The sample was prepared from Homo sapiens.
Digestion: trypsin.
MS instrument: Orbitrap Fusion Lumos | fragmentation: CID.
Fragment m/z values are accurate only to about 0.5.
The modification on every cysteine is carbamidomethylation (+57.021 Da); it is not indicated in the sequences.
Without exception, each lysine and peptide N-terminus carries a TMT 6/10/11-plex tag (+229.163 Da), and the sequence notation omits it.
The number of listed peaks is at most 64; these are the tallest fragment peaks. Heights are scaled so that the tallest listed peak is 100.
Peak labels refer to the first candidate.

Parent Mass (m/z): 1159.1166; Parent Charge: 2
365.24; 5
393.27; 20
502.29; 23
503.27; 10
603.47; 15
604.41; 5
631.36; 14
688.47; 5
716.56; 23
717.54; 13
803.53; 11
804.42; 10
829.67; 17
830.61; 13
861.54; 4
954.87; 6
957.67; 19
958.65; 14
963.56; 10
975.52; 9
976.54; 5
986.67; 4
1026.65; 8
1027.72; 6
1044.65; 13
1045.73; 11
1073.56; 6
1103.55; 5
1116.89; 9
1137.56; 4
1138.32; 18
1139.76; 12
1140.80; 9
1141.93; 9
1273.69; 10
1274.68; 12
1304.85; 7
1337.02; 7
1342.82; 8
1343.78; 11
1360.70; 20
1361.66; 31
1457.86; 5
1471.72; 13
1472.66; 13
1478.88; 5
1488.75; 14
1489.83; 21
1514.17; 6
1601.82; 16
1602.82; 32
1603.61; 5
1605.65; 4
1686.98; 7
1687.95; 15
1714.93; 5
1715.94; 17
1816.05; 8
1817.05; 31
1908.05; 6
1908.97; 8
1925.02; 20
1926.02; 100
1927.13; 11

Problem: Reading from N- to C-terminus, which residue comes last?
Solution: R, that is, arginine.

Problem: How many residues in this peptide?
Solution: Residues: 18.

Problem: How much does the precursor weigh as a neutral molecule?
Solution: Using (m/z − 1.00728) × 2, the mass is 2316.219 Da.

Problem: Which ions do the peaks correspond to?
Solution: [(502.29, "y4"), (631.36, "y5 +E"), (861.54, "y7 +TE"), (975.52, "y8 +N"), (1103.55, "y9 +Q"), (1273.69, "y11 +IG"), (1360.70, "y12 +S"), (1488.75, "y13 +Q"), (1601.82, "y14 +L"), (1714.93, "y15 +L"), (1925.02, "y17 +PL"), (393.27, "b1 +Y"), (603.47, "b3 +PL"), (716.56, "b4 +L"), (829.67, "b5 +L"), (957.67, "b6 +Q"), (1044.65, "b7 +S"), (1342.82, "b10 +IGQ"), (1686.98, "b13 +NTE"), (1816.05, "b14 +E"), (1471.72, "y13-NH3"), (1908.05, "y17-NH3"), (1026.65, "b7-H2O"), (1139.76, "b8-H2O"), (365.24, "a1"), (688.47, "a4"), (503.27, "y4+i"), (604.41, "b3+i"), (717.54, "b4+i"), (958.65, "b6+i"), (976.54, "y8+i"), (1472.66, "y13-NH3+i"), (1908.97, "y17-NH3+i")]

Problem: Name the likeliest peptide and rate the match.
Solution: YPLLLQSIGQNTEEPTER
Probability correct: 99%

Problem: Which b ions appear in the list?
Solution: b1, b3, b4, b5, b6, b7, b10, b13 and b14.

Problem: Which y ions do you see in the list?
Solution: y4, y5, y7, y8, y9, y11, y12, y13, y14, y15 and y17.

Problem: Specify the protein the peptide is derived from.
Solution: Rho guanine nucleotide exchange factor 1 (ARHGEF1, Q92888), residues 568 to 585.

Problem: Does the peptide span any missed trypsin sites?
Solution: No missed sites.